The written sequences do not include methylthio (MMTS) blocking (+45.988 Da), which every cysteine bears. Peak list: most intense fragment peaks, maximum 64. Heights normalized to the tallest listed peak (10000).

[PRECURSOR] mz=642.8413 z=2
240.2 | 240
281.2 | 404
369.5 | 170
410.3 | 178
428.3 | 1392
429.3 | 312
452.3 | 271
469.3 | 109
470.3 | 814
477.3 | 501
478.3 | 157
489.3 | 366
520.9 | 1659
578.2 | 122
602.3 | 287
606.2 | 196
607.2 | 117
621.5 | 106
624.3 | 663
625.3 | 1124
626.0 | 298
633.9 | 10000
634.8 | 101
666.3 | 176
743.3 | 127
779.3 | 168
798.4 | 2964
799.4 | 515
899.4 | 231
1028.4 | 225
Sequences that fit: {"QQETPVIDVAGK": 0.90}
Modifications: none
Monoisotopic mass: 1283.6721 Da
Mass error: -3.2 ppm
Intensity explained: 66%
Cleavages seen: 5 of 11
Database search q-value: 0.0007
Protein: SH3 domain-containing protein (BEMITA_LOCUS3371, A0A9P0CBB6)
Residues: 1041-1052
Protein's organism: Bemisia tabaci
Order not shown by the fragments: P5-V6, D8-K12
Explained peaks:
b2-NH3 240.2
b4-NH3 470.3
y5 489.3
y6 602.3
parent-H2O++ 633.9
b7-NH3 779.3
y8 798.4
y8 isotope 799.4
y9 899.4
y10 1028.4

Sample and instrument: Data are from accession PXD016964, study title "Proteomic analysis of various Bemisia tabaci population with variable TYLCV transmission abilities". Species sampled: Bemisia tabaci. The sample: material: whole adult insects; medium: cotton seedlings. Protease for the digest: trypsin. The instrument used was LTQ Orbitrap Velos. Low-resolution MS/MS; allow 0.5 m/z on fragment masses.